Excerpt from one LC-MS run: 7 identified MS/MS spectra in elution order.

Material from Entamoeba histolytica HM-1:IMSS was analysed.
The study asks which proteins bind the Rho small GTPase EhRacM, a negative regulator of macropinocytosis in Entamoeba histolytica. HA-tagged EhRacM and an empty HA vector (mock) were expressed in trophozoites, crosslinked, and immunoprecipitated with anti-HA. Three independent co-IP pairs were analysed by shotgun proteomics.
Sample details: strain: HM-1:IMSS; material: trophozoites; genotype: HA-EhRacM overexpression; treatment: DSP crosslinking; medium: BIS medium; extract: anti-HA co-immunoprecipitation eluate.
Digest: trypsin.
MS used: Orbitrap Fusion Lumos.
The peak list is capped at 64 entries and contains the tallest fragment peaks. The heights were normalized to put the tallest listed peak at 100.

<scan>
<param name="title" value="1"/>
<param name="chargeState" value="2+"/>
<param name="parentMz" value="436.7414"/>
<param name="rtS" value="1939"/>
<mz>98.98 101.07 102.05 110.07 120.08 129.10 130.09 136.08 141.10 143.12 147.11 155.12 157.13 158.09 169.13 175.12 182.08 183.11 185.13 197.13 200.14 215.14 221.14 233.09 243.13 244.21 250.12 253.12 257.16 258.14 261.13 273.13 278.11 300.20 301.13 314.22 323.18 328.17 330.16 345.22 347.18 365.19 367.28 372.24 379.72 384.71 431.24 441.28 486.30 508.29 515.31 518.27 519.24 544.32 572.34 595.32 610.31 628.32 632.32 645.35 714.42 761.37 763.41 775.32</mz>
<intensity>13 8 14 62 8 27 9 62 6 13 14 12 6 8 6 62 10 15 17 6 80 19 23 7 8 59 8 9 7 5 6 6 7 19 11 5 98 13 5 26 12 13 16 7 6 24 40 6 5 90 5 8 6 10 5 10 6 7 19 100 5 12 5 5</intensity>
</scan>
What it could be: {"NIHYGIR": "99%"}
PTMs: none
Cleavages seen: 5 of 6
Stretches of unproven order: G5-I6
Assignments:
ion	m/z
y1	175.12
y3	345.22
y4	508.29
y5	645.35
y5^2	323.18
y6^2	379.72
b3	365.19
y1-NH3	158.09
y5-NH3	628.32
b3-H2O	347.18
a2	200.14
HY-CO internal	273.13
HY internal	301.13
imm. H	110.07
imm. Y	136.08

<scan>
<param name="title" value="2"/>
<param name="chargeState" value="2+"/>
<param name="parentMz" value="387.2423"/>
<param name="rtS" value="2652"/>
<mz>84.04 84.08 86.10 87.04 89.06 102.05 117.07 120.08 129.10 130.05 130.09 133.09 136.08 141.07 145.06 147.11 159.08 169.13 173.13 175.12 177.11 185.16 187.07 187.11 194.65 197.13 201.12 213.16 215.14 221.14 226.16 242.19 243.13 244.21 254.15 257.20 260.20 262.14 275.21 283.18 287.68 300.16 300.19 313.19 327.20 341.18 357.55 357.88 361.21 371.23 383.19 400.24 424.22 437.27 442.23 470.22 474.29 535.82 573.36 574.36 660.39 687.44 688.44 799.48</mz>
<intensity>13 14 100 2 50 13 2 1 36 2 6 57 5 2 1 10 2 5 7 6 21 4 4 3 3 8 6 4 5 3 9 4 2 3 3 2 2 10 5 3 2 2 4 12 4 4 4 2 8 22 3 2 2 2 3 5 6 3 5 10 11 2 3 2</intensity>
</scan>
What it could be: {"LSVLVDK": "99%"}
PTMs: none
Cleavages seen: 6 of 6
Stretches of unproven order: none
Assignments:
ion	m/z
y1	147.11
y2	262.14
y3	361.21
y4	474.29
y5	573.36
y6	660.39
b2	201.12
b3	300.19
y1-H2O	129.10
y1-NH3	130.09
a2	173.13
imm. K-NH3	84.08
imm. L/I	86.10

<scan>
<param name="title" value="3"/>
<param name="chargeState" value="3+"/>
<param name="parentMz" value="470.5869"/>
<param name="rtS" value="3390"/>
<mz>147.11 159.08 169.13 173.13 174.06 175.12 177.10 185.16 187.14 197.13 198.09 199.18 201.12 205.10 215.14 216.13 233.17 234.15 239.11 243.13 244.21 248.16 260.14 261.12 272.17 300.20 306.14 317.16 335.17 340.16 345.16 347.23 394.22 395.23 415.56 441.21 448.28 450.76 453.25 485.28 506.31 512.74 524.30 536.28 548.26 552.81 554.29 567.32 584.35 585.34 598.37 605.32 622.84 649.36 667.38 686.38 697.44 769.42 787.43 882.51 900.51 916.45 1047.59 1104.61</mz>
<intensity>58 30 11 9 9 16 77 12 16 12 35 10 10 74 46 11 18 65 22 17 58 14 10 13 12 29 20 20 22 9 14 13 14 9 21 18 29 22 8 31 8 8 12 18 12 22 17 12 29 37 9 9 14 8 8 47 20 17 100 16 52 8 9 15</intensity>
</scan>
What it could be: {"FGTGFLTTHTISK": "99%"}
PTMs: none
Cleavages seen: 11 of 12
Stretches of unproven order: F1-G2
Assignments:
ion	m/z
y1	147.11
y2	234.15
y3	347.23
y4	448.28
y5	585.34
y6	686.38
y7	787.43
y7^2	394.22
y8	900.51
y8^2	450.76
y9	1047.59
y9^2	524.30
y10	1104.61
y10^2	552.81
b2	205.10
b3	306.14
y2-H2O	216.13
y5-H2O	567.32
y7-H2O	769.42
y8-H2O	882.51
y12-H2O^2	622.84
b4-H2O	345.16
a2	177.10
GT internal	159.08
IS-CO internal	173.13
LT-CO internal	187.14
LT-H2O internal	197.13
IS internal	201.12
LT internal	215.14
TH internal	239.11
TTH internal	340.16
TTHT internal	441.21
LTTH internal	453.25

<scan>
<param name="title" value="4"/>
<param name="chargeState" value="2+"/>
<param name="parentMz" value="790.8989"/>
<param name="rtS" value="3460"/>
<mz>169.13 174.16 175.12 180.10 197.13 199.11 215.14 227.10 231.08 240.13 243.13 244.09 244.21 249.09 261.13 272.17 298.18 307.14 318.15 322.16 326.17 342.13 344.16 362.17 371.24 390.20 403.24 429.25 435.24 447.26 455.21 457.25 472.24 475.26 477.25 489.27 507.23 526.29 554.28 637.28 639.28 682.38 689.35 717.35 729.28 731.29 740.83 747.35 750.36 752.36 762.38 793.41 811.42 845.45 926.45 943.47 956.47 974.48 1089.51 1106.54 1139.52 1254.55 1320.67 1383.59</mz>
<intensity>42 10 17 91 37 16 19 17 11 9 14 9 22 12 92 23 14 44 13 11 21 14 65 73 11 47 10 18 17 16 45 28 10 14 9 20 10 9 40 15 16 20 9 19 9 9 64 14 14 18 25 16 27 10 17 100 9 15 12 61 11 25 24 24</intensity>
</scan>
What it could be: {"LM[+15.9949]TIYPVEEVKEN": "99%"}
PTMs: oxidation on M2
Cleavages seen: 7 of 12
Stretches of unproven order: L1-M2, P6-V7, K11-N13
Assignments:
ion	m/z
y3	390.20
y4	489.27
y6	747.35
y8	943.47
y8^2	472.24
y9	1106.54
y11	1320.67
b2	261.13
b3	362.17
b4	475.26
y2-H2O	244.09
y8-NH3	926.45
y9-NH3	1089.51
b3-CH4SO	298.18
b3-H2O	344.16
b4-H2O	457.25
a4	447.26
PVEE internal	455.21
PVEEV internal	554.28
PVEEVK internal	682.38
Probably co-isolated: VPEDC[+57.0215]NIIC[+57.0215]AVC[+57.0215]K, charge 2, m/z 789.36; its peaks: b2 197.13, y2 307.14, b3 326.17, y4 477.25, y5 637.28, y6 750.36

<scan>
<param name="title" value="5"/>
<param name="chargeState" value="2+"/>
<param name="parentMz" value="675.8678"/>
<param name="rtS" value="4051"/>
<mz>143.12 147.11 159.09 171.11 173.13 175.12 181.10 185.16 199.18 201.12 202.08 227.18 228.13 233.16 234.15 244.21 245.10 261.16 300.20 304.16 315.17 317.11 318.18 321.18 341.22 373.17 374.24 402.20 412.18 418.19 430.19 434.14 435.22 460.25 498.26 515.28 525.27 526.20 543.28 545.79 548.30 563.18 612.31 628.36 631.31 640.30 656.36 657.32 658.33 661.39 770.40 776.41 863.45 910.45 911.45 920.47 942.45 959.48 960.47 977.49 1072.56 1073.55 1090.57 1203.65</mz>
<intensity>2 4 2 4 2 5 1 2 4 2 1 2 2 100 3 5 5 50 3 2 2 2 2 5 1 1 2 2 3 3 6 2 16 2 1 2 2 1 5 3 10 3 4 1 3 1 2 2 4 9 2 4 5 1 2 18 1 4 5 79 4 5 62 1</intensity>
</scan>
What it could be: {"FIIGGSDLLNSSK": "99%"}
PTMs: none
Cleavages seen: 12 of 12
Stretches of unproven order: none
Assignments:
ion	m/z
y1	147.11
y2	234.15
y3	321.18
y4	435.22
y5	548.30
y6	661.39
y7	776.41
y8	863.45
y9	920.47
y10	977.49
y11	1090.57
y11^2	545.79
y12	1203.65
b2	261.16
b3	374.24
y4-NH3	418.19
y10-H2O	959.48
y10-NH3	960.47
y11-H2O	1072.56
y11-NH3	1073.55
a2	233.16
IG-CO internal	143.12
IG internal	171.11
II-CO internal	199.18
NS internal	202.08
II internal	227.18
LN internal	228.13
LNS internal	315.17
GGSD internal	317.11
LLN internal	341.22
GSDL internal	373.17
LNSS internal	402.20

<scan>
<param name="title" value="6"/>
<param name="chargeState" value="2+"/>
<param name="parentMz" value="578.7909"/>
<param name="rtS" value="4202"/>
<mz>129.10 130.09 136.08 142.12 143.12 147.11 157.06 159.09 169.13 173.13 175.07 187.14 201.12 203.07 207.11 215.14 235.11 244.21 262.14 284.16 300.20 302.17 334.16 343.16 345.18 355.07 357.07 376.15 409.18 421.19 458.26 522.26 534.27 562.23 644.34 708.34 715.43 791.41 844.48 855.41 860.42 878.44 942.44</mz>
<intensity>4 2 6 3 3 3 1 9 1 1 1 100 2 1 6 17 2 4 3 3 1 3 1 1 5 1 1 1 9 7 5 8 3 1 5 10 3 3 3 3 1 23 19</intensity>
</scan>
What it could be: {"TISFWLM[+15.9949]DK": "99%"}
PTMs: oxidation on M7
Cleavages seen: 7 of 8
Stretches of unproven order: T1-I2
Assignments:
ion	m/z
y1	147.11
y2	262.14
y3	409.18
y4	522.26
y5	708.34
y6	855.41
y7	942.44
b2	215.14
b3	302.17
y1-H2O	129.10
y1-NH3	130.09
y3-CH4SO	345.18
y4-CH4SO	458.26
y5-CH4SO	644.34
y6-CH4SO	791.41
y7-CH4SO	878.44
b3-H2O	284.16
a2	187.14
IS-CO internal	173.13
IS internal	201.12
SF-CO internal	207.11
SF internal	235.11
FW internal	334.16
LM[+15.9949]D internal	376.15
SFW internal	421.19
ISFW internal	534.27
WLM[+15.9949]D internal	562.23
imm. W	159.09

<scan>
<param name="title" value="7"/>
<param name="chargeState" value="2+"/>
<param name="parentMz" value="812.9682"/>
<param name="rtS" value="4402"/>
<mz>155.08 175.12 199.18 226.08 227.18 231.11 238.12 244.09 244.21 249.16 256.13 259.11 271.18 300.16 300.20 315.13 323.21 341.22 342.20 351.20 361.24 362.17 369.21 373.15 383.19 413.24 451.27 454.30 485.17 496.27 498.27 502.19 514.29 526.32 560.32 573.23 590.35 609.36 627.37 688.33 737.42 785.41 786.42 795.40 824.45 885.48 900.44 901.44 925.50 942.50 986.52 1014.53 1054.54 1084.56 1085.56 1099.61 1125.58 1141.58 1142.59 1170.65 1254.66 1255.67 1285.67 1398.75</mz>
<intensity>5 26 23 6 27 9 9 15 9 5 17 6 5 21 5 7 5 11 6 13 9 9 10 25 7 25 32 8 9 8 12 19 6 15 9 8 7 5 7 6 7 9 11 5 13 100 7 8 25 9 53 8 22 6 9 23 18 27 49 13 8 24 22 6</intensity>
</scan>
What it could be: {"LLIDALTPVEGTVQR": "99%"}
PTMs: none
Cleavages seen: 8 of 14
Stretches of unproven order: P8-E10, G11-Q14
Assignments:
ion	m/z
y1	175.12
y5	560.32
y8	885.48
y9	986.52
y10	1099.61
y11	1170.65
y12	1285.67
y13	1398.75
b2	227.18
b5	526.32
a2	199.18
IDA internal	300.16
LID internal	342.20
PVEG internal	383.19
LIDA internal	413.24